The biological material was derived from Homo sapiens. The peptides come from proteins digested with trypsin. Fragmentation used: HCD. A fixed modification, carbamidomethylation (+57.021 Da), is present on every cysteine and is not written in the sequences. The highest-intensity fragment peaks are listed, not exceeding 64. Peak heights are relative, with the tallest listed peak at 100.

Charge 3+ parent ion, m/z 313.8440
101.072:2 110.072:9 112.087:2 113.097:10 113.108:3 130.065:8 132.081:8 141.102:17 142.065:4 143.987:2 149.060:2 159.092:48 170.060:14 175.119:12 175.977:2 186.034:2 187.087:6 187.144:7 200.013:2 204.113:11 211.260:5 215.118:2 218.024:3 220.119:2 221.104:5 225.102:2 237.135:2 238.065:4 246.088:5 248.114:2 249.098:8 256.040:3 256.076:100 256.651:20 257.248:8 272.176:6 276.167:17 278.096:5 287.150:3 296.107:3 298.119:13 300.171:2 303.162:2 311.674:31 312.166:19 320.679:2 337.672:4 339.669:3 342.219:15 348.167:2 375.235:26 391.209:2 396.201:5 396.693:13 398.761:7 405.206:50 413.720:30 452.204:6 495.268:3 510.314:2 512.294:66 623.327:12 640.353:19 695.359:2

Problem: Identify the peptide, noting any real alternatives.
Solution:
* LWQHVTR (0.99)

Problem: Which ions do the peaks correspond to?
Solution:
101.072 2 imm. Q
110.072 9 imm. H
112.087 2 imm. R-NH3
113.097 10 unassigned
113.108 3 unassigned
130.065 8 unassigned
132.081 8 unassigned
141.102 17 unassigned
142.065 4 unassigned
143.987 2 unassigned
149.060 2 unassigned
159.092 48 imm. W
170.060 14 unassigned
175.119 12 y1
175.977 2 unassigned
186.034 2 unassigned
187.087 6 unassigned
187.144 7 unassigned
200.013 2 unassigned
204.113 11 unassigned
211.260 5 unassigned
215.118 2 unassigned
218.024 3 unassigned
220.119 2 unassigned
221.104 5 unassigned
225.102 2 unassigned
237.135 2 internal-HV
238.065 4 unassigned
246.088 5 unassigned
248.114 2 unassigned
249.098 8 unassigned
256.040 3 unassigned
256.076 100 unassigned
256.651 20 y4 2+
257.248 8 unassigned
272.176 6 a2
276.167 17 y2
278.096 5 unassigned
287.150 3 unassigned
296.107 3 unassigned
298.119 13 unassigned
300.171 2 b2
303.162 2 unassigned
311.674 31 y5-H2O 2+
312.166 19 y5-NH3 2+
320.679 2 y5 2+
337.672 4 unassigned
339.669 3 unassigned
342.219 15 unassigned
348.167 2 unassigned
375.235 26 y3
391.209 2 unassigned
396.201 5 unassigned
396.693 13 unassigned
398.761 7 unassigned
405.206 50 y6-NH3 2+
413.720 30 y6 2+
452.204 6 internal-WQH
495.268 3 y4-NH3
510.314 2 unassigned
512.294 66 y4
623.327 12 y5-NH3
640.353 19 y5
695.359 2 unassigned

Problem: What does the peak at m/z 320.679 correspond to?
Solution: That's y5 2+ at m/z 320.679, in other words the last 5 residues (QHVTR), charge 2+.

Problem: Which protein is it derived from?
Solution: Oxysterol-binding protein-related protein 5 (OSBPL5, Q9H0X9), residues 650 to 656.